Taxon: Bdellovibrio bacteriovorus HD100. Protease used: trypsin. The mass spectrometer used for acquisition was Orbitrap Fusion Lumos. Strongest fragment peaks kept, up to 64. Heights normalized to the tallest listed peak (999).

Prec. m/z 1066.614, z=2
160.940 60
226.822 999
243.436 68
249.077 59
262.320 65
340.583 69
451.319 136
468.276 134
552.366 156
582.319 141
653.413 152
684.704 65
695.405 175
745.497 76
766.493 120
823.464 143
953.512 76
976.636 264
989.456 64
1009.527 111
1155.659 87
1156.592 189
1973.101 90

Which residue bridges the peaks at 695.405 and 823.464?
A difference of 128.059 is observed; it matches glutamine (Q), residue mass 128.059.

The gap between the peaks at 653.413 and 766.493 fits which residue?
The match is leucine or isoleucine (L/I): gap 113.080, residue mass 113.084.

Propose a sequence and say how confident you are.
(+304.21)-YNLQEGFPLLTTK(+304.21), 0.99

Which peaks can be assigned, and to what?
y(6) (976.64), b(7) (1156.59), b(3) (695.41), y(2) (552.37), y(3) (653.41), b(4) (823.46), b(2) (582.32), y(1) (451.32), b(1) (468.28), y(4) (766.49), b(6) (1009.53)

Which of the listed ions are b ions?
b1, b2, b3, b4, b6 and b7.

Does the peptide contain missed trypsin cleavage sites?
The peptide contains none.

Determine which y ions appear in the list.
y1, y2, y3, y4 and y6.

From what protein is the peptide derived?
Thymidylate synthase (thyA, Q6MID2), residues 36 to 48.